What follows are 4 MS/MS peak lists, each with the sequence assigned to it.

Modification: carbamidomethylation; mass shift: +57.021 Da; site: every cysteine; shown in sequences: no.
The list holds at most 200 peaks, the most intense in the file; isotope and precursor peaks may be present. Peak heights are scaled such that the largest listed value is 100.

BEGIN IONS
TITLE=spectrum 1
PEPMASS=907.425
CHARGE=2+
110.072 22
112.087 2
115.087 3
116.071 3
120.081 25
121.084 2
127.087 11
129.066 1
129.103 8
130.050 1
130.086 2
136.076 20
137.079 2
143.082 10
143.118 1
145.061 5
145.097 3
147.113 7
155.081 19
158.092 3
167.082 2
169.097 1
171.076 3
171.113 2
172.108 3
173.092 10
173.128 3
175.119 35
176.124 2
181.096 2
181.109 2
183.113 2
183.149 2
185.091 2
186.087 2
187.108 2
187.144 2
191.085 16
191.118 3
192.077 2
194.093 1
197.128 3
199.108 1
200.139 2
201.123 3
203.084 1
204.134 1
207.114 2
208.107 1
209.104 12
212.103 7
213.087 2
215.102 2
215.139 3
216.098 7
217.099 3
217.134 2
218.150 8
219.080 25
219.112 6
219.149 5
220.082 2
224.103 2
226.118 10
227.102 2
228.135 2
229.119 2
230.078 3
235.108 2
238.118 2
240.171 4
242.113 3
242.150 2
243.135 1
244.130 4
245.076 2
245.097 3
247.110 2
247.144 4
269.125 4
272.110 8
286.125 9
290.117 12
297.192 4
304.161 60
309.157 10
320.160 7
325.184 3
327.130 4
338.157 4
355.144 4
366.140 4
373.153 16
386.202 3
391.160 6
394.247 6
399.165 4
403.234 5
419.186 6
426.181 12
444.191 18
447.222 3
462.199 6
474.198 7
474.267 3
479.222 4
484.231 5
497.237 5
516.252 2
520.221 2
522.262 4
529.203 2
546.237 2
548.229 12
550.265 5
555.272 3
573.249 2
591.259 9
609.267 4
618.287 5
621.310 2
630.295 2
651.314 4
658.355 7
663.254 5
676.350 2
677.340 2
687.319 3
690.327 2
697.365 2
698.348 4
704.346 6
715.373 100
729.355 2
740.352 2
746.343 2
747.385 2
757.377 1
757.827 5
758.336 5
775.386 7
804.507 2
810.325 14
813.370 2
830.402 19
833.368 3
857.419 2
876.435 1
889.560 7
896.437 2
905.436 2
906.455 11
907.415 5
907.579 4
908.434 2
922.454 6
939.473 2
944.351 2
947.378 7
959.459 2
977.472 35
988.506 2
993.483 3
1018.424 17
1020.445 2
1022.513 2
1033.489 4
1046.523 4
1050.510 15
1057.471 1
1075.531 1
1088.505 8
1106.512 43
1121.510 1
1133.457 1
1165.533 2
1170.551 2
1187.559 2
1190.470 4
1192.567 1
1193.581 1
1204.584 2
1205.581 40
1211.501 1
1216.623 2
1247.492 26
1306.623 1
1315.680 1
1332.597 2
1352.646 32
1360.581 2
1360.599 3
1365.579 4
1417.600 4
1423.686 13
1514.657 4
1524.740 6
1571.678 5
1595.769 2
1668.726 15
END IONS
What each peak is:
175.119	y1
304.161	y2
403.234	y3
474.267	y4
658.355	y6
715.373	y7
830.402	y8
977.472	y9
1106.512	y10
1205.581	y11
1352.646	y12
1423.686	y13
1524.740	y14
1595.769	y15
219.080	b2
290.117	b3
462.199	b5
609.267	b6
158.092	y1-17
386.202	y3-17
697.365	y7-18
698.348	y7-17
813.370	y8-17
959.459	y9-18
1088.505	y10-18
272.110	b3-18
373.153	b4-18
444.191	b5-18
591.259	b6-18
690.327	b7-18
191.085	a2
127.087	internal GP-28
143.118	internal AV-28
145.097	internal AT-28
155.081	internal GP
167.082	internal PS-18
171.113	internal AV
173.092	internal AT
185.091	internal PS
191.118	internal AF-28
201.123	internal VE-28
203.084	internal MA
219.112	internal AF
219.149	internal FV-28
224.103	internal GPS-18
226.118	internal ATA-18
229.119	internal VE
242.113	internal GPS
244.130	internal ATA
247.144	internal FV
320.160	internal TAF
447.222	internal AFVE
112.087	imm R-17
120.081	imm F
121.084	imm F 13C
176.124	y1 13C
220.082	b2 13C
Top hit: SMATAFVEFDGPSAVER, 99%
Mods: none | Elemental formula: C79H120N20O27S | Calculated mass: 1812.8352 Da | Explained intensity: 53%

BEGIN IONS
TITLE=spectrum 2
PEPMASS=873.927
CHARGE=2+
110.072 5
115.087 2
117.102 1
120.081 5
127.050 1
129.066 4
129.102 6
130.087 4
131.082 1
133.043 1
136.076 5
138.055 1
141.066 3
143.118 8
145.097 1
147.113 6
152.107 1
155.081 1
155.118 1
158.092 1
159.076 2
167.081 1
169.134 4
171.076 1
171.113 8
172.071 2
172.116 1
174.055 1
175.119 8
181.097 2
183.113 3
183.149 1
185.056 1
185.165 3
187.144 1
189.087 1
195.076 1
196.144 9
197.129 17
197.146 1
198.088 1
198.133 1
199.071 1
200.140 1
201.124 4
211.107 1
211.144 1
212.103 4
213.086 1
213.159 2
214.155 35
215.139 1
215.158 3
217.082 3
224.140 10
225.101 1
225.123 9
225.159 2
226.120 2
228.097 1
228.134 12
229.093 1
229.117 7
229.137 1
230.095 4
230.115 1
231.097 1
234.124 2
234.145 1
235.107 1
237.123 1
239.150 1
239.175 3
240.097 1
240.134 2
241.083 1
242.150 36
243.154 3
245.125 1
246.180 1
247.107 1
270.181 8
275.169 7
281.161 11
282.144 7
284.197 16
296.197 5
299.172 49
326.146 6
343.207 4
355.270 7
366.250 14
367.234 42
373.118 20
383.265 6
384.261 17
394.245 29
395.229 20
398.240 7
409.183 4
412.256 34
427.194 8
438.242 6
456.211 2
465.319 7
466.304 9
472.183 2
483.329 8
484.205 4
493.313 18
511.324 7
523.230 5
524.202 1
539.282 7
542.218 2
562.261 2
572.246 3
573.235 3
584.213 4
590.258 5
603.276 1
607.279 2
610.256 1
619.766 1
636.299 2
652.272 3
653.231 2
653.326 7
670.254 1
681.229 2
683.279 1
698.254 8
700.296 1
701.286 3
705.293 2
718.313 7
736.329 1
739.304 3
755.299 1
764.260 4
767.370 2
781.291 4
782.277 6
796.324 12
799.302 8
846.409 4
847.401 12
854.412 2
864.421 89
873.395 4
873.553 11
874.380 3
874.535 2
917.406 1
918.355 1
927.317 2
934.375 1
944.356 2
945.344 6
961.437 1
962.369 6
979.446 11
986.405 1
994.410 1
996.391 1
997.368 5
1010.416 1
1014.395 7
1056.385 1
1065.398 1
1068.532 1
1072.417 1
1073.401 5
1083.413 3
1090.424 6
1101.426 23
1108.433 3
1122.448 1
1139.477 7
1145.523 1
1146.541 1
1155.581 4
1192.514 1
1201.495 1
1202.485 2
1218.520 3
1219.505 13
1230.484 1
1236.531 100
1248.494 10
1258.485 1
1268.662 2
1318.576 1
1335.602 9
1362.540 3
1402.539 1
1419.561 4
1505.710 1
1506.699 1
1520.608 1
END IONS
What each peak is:
147.113	y1
275.169	y2
539.282	y4
653.326	y5
767.370	y6
864.421	y7
979.446	y8
1139.477	y9
1236.531	y10
1335.602	y11
1505.710	y13
242.150	b2
299.172	b3
412.256	b4
511.324	b5
129.102	y1-18
130.087	y1-17
636.299	y5-17
846.409	y7-18
847.401	y7-17
961.437	y8-18
1122.448	y9-17
1218.520	y10-18
1219.505	y10-17
610.256	y10-17(2+)
1318.576	y11-17
224.140	b2-18
225.123	b2-17
281.161	b3-18
282.144	b3-17
394.245	b4-18
395.229	b4-17
493.313	b5-18
214.155	a2
384.261	a4
483.329	a5
143.118	internal LG-28
169.134	internal VP-28
171.113	internal LG
185.165	internal LV-28
197.129	internal VP
212.103	internal PN
213.086	internal DP
213.159	internal LV
229.093	internal NN
270.181	internal GLV
284.197	internal LGL
326.146	internal PNN
367.234	internal GLVP
373.118	internal PCD
383.265	internal LGLV
427.194	internal PNNT
472.183	internal VPCD
584.213	internal PCDPN
590.258	internal PNNTY
698.254	internal PCDPNN
718.313	internal PNNTYQ
133.043	imm C(cam)
136.076	imm Y
172.116	internal LG 13C
198.133	internal VP 13C
215.158	a2 13C
243.154	b2 13C
Top hit: QLGLVPCDPNNTYQK, 99%
Mods: only the fixed ones | Elemental formula: C75H119N21O25S | Calculated mass: 1745.8407 Da | Explained intensity: 67%

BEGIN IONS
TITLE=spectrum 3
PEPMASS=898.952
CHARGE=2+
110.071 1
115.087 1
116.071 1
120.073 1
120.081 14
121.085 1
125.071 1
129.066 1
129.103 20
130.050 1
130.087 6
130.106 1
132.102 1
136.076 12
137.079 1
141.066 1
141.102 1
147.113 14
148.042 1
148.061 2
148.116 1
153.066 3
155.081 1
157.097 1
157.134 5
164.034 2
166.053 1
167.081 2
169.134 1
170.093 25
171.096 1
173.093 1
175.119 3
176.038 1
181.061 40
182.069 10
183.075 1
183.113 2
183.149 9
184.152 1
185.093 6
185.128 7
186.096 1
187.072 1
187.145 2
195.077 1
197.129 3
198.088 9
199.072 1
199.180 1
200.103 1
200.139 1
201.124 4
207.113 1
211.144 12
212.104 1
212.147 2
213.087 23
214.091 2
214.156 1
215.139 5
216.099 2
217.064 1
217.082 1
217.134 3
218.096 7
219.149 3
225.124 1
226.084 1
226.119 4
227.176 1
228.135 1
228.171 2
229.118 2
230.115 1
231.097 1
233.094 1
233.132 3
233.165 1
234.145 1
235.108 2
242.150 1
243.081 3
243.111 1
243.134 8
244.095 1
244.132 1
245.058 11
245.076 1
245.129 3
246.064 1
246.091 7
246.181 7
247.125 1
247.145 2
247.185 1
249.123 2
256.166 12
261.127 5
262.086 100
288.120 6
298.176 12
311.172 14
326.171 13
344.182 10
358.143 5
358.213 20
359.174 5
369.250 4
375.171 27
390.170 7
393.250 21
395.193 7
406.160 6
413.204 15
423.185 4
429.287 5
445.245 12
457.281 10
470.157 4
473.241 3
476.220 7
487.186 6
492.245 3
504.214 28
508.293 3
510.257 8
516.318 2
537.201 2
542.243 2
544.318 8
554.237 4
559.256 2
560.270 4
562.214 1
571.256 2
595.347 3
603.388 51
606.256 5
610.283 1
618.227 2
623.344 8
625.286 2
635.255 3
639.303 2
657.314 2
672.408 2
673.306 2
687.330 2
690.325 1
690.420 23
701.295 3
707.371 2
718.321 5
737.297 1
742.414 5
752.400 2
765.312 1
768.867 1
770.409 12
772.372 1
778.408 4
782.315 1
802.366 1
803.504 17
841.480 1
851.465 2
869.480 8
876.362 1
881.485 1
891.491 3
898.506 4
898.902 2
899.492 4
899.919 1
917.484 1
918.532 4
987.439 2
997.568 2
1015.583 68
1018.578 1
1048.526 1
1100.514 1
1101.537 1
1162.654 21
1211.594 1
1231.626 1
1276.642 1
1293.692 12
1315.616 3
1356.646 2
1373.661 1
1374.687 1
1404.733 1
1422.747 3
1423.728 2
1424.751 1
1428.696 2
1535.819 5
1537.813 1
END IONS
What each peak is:
147.113	y1
246.181	y2
393.250	y3
603.388	y5
690.420	y6
803.504	y7
918.532	y8
1015.583	y9
508.293	y9(2+)
1162.654	y10
1293.692	y11
1422.747	y12
1535.819	y13
262.086	b2
375.171	b3
504.214	b4
635.255	b5
782.315	b6
129.103	y1-18
130.087	y1-17
228.171	y2-18
672.408	y6-18
997.568	y9-18
1404.733	y12-18
198.088	b2-64
245.058	b2-17
311.172	b3-64
358.143	b3-17
487.186	b4-17
571.256	b5-64
618.227	b5-17
718.321	b6-64
476.220	a4
157.097	internal SP-28
167.081	internal SP-18
183.113	internal IS-18
183.149	internal PI-28
185.093	internal SP
201.124	internal IS
211.144	internal PI
213.087	internal PD
215.139	internal LE-28
217.134	internal FP-28
219.149	internal FV-28
225.124	internal LE-18
229.118	internal DI
233.132	internal M[+15.9949]L-28
243.134	internal LE
245.129	internal FP
247.145	internal FV
261.127	internal M[+15.9949]L
298.176	internal ISP
326.171	internal PDI
358.213	internal PIF
390.170	internal M[+15.9949]LE
413.204	internal PDIS
445.245	internal SPIF
457.281	internal PIFV
473.241	internal FPDI
510.257	internal PDISP
623.344	internal PDISPI
120.081	imm F
121.085	imm F 13C
130.106	y1-18 13C
148.116	y1 13C
184.152	internal PI-28 13C
186.096	internal SP 13C
212.147	internal PI 13C
214.091	internal PD 13C
246.064	b2-17 13C
247.185	y2 13C
Top hit: NM[+15.9949]LEMFPDISPIFVK, 99%
Mods: oxidation on M2 | Elemental formula: C83H129N17O23S2 | Calculated mass: 1795.8889 Da | Explained intensity: 66%

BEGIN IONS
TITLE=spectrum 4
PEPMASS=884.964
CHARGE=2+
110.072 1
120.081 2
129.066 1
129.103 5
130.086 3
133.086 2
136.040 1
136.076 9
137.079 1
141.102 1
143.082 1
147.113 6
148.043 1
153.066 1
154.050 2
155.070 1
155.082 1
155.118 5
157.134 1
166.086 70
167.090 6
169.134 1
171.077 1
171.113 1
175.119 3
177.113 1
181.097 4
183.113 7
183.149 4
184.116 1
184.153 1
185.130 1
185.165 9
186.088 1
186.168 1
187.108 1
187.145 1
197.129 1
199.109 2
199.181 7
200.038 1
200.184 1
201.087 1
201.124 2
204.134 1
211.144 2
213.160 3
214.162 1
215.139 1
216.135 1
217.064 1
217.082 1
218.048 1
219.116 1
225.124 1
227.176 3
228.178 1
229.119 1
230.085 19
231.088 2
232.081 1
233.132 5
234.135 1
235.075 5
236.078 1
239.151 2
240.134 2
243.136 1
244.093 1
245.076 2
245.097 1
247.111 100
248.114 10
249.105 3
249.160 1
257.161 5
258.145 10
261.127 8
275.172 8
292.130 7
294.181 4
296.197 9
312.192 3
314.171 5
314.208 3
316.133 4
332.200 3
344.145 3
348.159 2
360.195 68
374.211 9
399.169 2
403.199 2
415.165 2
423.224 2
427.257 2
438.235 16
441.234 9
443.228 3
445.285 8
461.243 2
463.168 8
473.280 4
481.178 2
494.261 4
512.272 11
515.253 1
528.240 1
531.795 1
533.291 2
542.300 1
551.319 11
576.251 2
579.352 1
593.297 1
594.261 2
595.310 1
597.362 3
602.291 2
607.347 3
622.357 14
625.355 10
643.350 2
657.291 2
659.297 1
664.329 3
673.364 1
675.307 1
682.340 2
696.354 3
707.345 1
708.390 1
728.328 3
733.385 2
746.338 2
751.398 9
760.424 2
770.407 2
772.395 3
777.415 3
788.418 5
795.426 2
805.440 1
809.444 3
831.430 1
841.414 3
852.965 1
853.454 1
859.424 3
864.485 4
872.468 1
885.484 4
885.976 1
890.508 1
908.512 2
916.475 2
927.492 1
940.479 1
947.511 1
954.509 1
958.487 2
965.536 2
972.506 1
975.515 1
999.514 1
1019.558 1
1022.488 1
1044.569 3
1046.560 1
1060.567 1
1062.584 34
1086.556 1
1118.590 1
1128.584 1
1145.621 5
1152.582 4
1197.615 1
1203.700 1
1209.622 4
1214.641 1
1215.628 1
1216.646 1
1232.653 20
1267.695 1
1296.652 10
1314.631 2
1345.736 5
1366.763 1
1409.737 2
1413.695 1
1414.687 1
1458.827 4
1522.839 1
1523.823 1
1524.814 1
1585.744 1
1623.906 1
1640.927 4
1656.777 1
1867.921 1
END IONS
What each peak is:
147.113	y1
275.172	y2
438.235	y3
551.319	y4
622.357	y5
751.398	y6
864.485	y7
965.536	y8
1062.584	y9
531.795	y9(2+)
1209.622	y10
1296.652	y11
1409.737	y12
247.111	b2
360.195	b3
473.280	b4
707.345	b6
129.103	y1-18
130.086	y1-17
257.161	y2-18
258.145	y2-17
733.385	y6-18
1044.569	y9-18
1145.621	y10-64
1232.653	y11-64
1345.736	y12-64
1458.827	y13-64
183.113	b2-64
296.197	b3-64
542.300	b5-18
643.350	b6-64
1267.695	b12-64
219.116	a2
332.200	a3
445.285	a4
852.965	parent-64(2+)
157.134	internal AL-28
171.113	internal PT-28
181.097	internal PT-18
185.130	internal AL
187.145	internal TL-28
197.129	internal TL-18
199.109	internal PT
199.181	internal LI-28
201.087	internal EA
201.124	internal IS
215.139	internal TL
217.064	internal SM[+15.9949]-18
225.124	internal LE-18
227.176	internal LI
233.132	internal M[+15.9949]L-28
235.075	internal SM[+15.9949]
243.136	internal LE
245.097	internal M[+15.9949]P
261.127	internal M[+15.9949]L
292.130	internal YQ
294.181	internal PTL-18
312.192	internal PTL
314.171	internal LEA
314.208	internal LIS
348.159	internal ISM[+15.9949]
374.211	internal M[+15.9949]LI
427.257	internal LEAL
441.234	internal PTLE
461.243	internal M[+15.9949]LIS
512.272	internal PTLEA
625.355	internal PTLEAL
136.076	imm Y
137.079	imm Y 13C
184.116	b2-64 13C
200.184	internal LI-28 13C
228.178	internal LI 13C
234.135	internal M[+15.9949]L-28 13C
236.078	internal SM[+15.9949] 13C
248.114	b2 13C
Top hit: VM[+15.9949]LISM[+15.9949]PTLEALYQK, 99%
Mods: oxidation on M2 and oxidation on M6 | Elemental formula: C79H133N17O24S2 | Calculated mass: 1767.9151 Da | Explained intensity: 64%

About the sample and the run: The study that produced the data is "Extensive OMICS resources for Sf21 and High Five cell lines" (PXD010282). The study covers Spodoptera frugiperda and Trichoplusia ni. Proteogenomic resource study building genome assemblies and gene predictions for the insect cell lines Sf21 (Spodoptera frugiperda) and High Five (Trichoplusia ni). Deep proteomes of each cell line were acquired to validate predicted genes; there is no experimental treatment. Digestion was done with trypsin. The peak lists were processed by MaxQuant, which moves fragments of known charge to their 1+ m/z.